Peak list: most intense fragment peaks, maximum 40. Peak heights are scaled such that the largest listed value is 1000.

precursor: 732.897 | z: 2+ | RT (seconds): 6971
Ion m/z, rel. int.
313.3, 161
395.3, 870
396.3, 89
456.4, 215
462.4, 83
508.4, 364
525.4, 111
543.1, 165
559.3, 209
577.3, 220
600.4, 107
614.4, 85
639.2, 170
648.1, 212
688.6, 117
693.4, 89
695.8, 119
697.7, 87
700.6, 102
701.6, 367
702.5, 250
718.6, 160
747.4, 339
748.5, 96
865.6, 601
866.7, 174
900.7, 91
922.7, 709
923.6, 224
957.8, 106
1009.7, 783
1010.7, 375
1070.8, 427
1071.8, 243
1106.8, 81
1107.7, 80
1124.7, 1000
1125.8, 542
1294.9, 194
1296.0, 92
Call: AVGLDSGFPLIGYR
Confidence: 99%
Modifications: none
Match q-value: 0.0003
Protein: AbrB/MazE/SpoVT family DNA-binding domain-containing protein (FQA18_03420, A0A558GDY4)
Protein positions: 198-211
Measured neutral mass: 1463.779 Da
Residues the ladder does not order: G3-L4, P9-L10, G12-R14
Peaks accounted for: 1124.7 (y10) | 395.3 (y3) | 1009.7 (y9) | 922.7 (y8) | 865.6 (y7) | 1125.8 (y10 isotope) | 1070.8 (b11) | 1010.7 (y9 isotope) | 508.4 (y4) | 747.4 (b8) | 1071.8 (b11 isotope) | 923.6 (y8 isotope) | 456.4 (b5) | 648.1 (y12++) | 1294.9 (y12) | 866.7 (y7 isotope) | 639.2 (y12-H2O++) | 313.3 (a4) | 718.6 (y6) | 688.6 (y13-H2O++) | 525.4 (b6-H2O) | 600.4 (b7) | 957.8 (b10) | 700.6 (y6-H2O) | 748.5 (b8 isotope) | 1296.0 (y12 isotope) | 396.3 (y3 isotope) | 697.7 (y13++) | 1106.8 (y10-H2O)

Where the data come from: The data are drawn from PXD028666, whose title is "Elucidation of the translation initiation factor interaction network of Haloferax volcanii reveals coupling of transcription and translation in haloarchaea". Origin (species): Haloferax volcanii. Sample details: material: cytoplasmic extract, nickel affinity eluate; extract: His6-tag co-affinity isolation, tryptic digest. Peptides were produced with trypsin as the protease. The spectra come from LTQ Orbitrap Velos, and fragmentation was by CID. Fragments were measured at unit resolution, so match them within 0.5 m/z.